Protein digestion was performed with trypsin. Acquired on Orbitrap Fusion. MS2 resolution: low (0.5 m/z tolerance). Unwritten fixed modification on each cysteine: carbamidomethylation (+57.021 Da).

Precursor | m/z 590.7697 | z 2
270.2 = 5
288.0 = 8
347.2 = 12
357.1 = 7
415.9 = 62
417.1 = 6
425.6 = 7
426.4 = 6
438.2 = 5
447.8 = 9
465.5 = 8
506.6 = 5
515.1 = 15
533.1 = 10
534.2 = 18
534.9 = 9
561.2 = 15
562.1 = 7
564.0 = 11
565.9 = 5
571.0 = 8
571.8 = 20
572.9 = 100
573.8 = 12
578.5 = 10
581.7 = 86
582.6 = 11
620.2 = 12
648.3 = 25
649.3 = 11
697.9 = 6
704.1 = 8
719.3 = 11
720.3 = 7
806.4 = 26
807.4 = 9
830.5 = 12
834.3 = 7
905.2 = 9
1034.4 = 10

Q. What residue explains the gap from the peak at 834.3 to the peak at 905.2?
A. The peaks are 70.9 apart, matching alanine (A) with residue mass 71.0.

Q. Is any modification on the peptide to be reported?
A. Yes. To report: acetylation on the N-terminus.

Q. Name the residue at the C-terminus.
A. K, that is, lysine.

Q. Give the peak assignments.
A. 347.2 y3 +AEK; 561.2 y5 +DV; 648.3 y6 +S; 719.3 y7 +A; 806.4 y8 +S; 534.2 y11^2 +SSS; 288.0 b3 +[Acetyl]-ASS; 533.1 b6 +SSA; 620.2 b7 +S; 834.3 b9 +DV; 905.2 b10 +A; 1034.4 b11 +E; 438.2 y9-18^2; 270.2 b3-18; 357.1 b4-18; 515.1 b6-18; 581.7 parent-18^2; 562.1 y5+i; 649.3 y6+i; 720.3 y7+i; 807.4 y8+i

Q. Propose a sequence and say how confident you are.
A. [Acetyl]-ASSSSASDVAEK
Confidence: 99%

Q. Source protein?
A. Glutathione peroxidase (KP509_32G038600, A0A8T2QUQ0), residues 60 to 71.

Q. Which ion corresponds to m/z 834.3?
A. The peak at m/z 834.3 comes from b9, that is, the first 9 residues (ASSSSASDV), charge 1+.